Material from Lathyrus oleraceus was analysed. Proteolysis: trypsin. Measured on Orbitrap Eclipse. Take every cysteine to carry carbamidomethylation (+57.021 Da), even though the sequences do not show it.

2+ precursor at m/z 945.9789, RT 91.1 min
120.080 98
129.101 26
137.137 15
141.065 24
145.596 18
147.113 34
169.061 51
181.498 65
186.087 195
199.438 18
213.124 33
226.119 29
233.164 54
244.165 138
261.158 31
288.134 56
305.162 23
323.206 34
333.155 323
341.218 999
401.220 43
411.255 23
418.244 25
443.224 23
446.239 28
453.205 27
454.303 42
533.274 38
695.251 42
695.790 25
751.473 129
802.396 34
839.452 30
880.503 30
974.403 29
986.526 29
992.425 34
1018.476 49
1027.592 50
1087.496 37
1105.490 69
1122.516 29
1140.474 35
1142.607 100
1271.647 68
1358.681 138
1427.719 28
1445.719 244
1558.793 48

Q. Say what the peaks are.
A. 120.080 F immonium, 129.101 y1-H2O, 147.113 y1, 169.061 b2-NH3, 186.087 b2, 233.164 FL-CO internal, 244.165 y2, 261.158 FL internal, 305.162 a3, 323.206 y3-H2O, 333.155 b3, 341.218 y3, 418.244 a4, 446.239 b4, 454.303 y4, 533.274 b5, 751.473 y7, 880.503 y8, 1027.592 y9, 1140.474 b10, 1142.607 y10, 1271.647 y11, 1358.681 y12, 1427.719 y13-H2O, 1445.719 y13, 1558.793 y14

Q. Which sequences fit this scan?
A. ANFLSSEDFEPSLIPPK
Probability: 0.99
Next best: nothing close